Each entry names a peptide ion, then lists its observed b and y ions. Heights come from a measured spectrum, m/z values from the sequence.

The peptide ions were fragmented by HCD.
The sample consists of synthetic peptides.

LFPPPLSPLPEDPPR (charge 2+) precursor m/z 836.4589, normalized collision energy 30
175.1190	2 (y1+)
261.1598	4 (b2+)
358.2125	1 (b3+)
369.2245	58 (y3+)
455.2653	1 (b4+)
484.2514	1 (y4+)
504.2614	1 (y9++)
609.3299	4 (y11++)
657.8563	27 (y12++)
706.3826	100 (y13++)
710.3468	2 (y6+)
752.4341	1 (b7+)
779.9169	1 (y14++)
920.4836	8 (y8+)
1007.5156	4 (y9+)
1120.5997	1 (y10+)
1217.6525	10 (y11+)
1314.7052	7 (y12+)
1411.7579	2 (y13+)

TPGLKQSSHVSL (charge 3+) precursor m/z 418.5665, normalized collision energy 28
110.0706	42 (imm. H)
132.1019	60 (y1+)
199.1077	29 (b2+)
219.1339	100 (y2+)
256.1292	9 (b3+)
318.2024	6 (y3+)
369.2133	10 (b4+)
443.2431	17 (y8++)
455.2613	21 (y4+)
468.7485	51 (b9++)
497.3082	5 (b5+)
499.7851	8 (y9++)
518.2827	9 (b10++)
528.2958	60 (y10++)
542.2933	9 (y5+)
561.7988	12 (b11++)
576.8222	64 (y11++)
629.3253	20 (y6+)
712.3988	3 (b7+)
757.3839	8 (y7+)
799.4308	2 (b8+)
885.4789	10 (y8+)
936.4897	4 (b9+)
1055.5844	4 (y10+)

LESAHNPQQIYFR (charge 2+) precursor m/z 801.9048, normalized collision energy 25
175.1190	7 (y1+)
243.1339	5 (b2+)
322.1874	5 (y2+)
330.1660	3 (b3+)
401.2031	1 (b4+)
485.2507	13 (y3+)
503.2411	1 (b9++)
533.2775	1 (y8++)
538.2620	31 (b5+)
598.3348	6 (y4+)
601.8069	34 (y9++)
637.3254	12 (y10++)
652.3049	65 (b6+)
680.8415	51 (y11++)
726.3933	6 (y5+)
745.3628	9 (y12++)
749.3577	2 (b7+)
854.4519	3 (y6+)
877.4163	3 (b8+)
951.5047	100 (y7+)
1005.4749	6 (b9+)
1065.5476	51 (y8+)
1118.5588	10 (b10+)
1202.6066	12 (y9+)
1273.6437	1 (y10+)
1281.6222	5 (b11+)
1360.6757	5 (y11+)
1428.6907	4 (b12+)

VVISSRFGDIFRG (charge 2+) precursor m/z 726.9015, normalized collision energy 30
199.1441	30 (b2+)
232.1404	3 (y2+)
312.2282	6 (b3+)
379.2088	6 (y3+)
492.2929	100 (y4+)
527.7751	2 (y9++)
571.2911	4 (y10++)
627.8331	3 (y11++)
642.3933	7 (b6+)
664.3413	6 (y6+)
677.3673	4 (y12++)
689.3855	26 (b12++)
811.4097	14 (y7+)
961.5101	79 (b9+)
1074.5942	8 (b10+)
1221.6626	4 (b11+)

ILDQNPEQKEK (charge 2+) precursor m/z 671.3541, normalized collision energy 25
147.1128	18 (y1+)
227.1754	41 (b2+)
276.1554	13 (y2+)
342.2024	22 (b3+)
404.2504	13 (y3+)
436.7273	1 (y7++)
470.2609	12 (b4+)
500.7565	36 (y8++)
532.3090	13 (y4+)
558.2700	100 (y9++)
584.3038	29 (b5+)
598.3013	7 (b10++)
614.8120	73 (y10++)
661.3515	4 (y5+)
758.4043	88 (y6+)
810.3992	6 (b7+)
872.4472	35 (y7+)
938.4578	6 (b8+)
1000.5058	18 (y8+)
1066.5527	5 (b9+)
1115.5327	67 (y9+)
1195.5953	16 (b10+)
1228.6168	5 (y10+)

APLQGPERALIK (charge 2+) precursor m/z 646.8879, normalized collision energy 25
147.1128	71 (y1+)
169.0972	27 (b2+)
260.1969	52 (y2+)
282.1812	18 (b3+)
373.2809	5 (y3+)
410.2398	38 (b4+)
444.3181	5 (y4+)
460.7511	14 (b9++)
467.2613	13 (b5+)
506.3009	36 (y9++)
517.2931	79 (b10++)
562.8430	45 (y10++)
573.8351	88 (b11++)
600.4191	15 (y5+)
611.3693	100 (y11++)
693.3566	9 (b7+)
826.5145	27 (y7+)
849.4577	6 (b8+)
883.5359	83 (y8+)
920.4948	8 (b9+)
1011.5945	30 (y9+)
1033.5789	57 (b10+)
1124.6786	24 (y10+)
1146.6630	67 (b11+)